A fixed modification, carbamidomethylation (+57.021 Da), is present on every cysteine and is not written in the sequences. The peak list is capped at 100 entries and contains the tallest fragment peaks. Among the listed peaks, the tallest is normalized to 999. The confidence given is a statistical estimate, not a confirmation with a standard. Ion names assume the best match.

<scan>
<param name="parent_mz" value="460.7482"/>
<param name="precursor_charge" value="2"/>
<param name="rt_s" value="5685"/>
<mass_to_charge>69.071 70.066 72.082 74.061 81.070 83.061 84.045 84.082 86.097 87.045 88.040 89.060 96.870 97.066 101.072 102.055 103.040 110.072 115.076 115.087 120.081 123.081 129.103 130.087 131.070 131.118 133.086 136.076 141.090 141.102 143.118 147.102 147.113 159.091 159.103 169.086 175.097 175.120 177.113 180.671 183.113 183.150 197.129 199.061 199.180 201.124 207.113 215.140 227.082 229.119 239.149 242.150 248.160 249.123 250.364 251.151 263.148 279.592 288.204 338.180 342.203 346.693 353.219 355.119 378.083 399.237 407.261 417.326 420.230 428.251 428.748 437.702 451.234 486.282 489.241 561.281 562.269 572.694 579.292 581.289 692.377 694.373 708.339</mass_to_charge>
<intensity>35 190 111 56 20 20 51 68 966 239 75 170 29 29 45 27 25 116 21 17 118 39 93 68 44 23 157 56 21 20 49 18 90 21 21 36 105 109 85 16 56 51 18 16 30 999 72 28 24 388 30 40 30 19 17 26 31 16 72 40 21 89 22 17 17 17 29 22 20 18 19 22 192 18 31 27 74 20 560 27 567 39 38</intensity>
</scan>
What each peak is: 175.120 y1, 288.204 y2, 451.234 y3, 579.292 y4, 692.377 y5, 346.693 y5(2+), 229.119 b2, 342.203 b3, 561.281 y4-H2O, 562.269 y4-NH3, 338.180 y5-NH3(2+), 88.040 a1, 201.124 a2, 242.150 int LQ, 84.045 Imm-Q-NH3, 86.097 Imm-L/I, 101.072 Imm-Q
Plausible peptides:
#1 DLLQM[Dioxidation]LR, probability 90%
Precursor error: +2.3 ppm; Protein match: m7GpppN-mRNA hydrolase (DCP2, P53550); Location: 732-738; Neutral mass: 919.482 Da

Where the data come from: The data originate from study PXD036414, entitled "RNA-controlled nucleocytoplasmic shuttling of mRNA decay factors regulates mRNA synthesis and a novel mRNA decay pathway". Species sampled: Saccharomyces cerevisiae. Conditions of this sample: treatment: anti-FLAG pull-down (bait Xrn1-FLAG); extract: SDS-PAGE in-gel tryptic digest. Enzymatic digestion was performed using trypsin. Note that the data were acquired on Q Exactive with HCD fragmentation.